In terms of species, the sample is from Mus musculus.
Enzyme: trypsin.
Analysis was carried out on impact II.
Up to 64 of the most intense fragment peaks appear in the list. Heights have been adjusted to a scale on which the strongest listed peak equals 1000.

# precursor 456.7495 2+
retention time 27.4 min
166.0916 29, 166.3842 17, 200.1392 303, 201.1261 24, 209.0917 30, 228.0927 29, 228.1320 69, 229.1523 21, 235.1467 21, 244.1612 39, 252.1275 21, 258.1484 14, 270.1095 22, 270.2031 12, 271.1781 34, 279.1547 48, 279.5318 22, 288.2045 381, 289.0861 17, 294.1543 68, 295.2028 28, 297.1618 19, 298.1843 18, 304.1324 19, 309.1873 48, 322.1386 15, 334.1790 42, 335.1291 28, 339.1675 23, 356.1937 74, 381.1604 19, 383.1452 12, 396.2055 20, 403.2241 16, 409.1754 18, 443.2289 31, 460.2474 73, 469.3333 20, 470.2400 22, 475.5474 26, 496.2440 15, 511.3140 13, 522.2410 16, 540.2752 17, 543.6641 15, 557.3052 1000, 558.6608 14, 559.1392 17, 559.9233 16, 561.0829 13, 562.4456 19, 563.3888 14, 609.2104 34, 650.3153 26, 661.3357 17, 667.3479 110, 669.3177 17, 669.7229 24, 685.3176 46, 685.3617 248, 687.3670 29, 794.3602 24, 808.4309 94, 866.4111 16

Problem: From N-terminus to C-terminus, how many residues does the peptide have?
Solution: The peptide is 9 residues long.

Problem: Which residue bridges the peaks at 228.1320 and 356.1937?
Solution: Observed 128.0617, residue mass 128.0586, matched to glutamine (Q).

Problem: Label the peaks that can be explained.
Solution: 403.2241 -> y3 +LDR | 460.2474 -> y4 +G | 557.3052 -> y5 +P | 279.1547 -> y5 2+ | 685.3617 -> y6 +Q | 228.1320 -> b3 +GVA | 356.1937 -> b4 +Q | 443.2289 -> y4-NH3 | 540.2752 -> y5-NH3 | 667.3479 -> y6-H2O | 334.1790 -> y6-H2O 2+ | 339.1675 -> b4-NH3 | 200.1392 -> a3

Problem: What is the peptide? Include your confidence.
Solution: GVAQPGLDR
Estimated probability: 0.90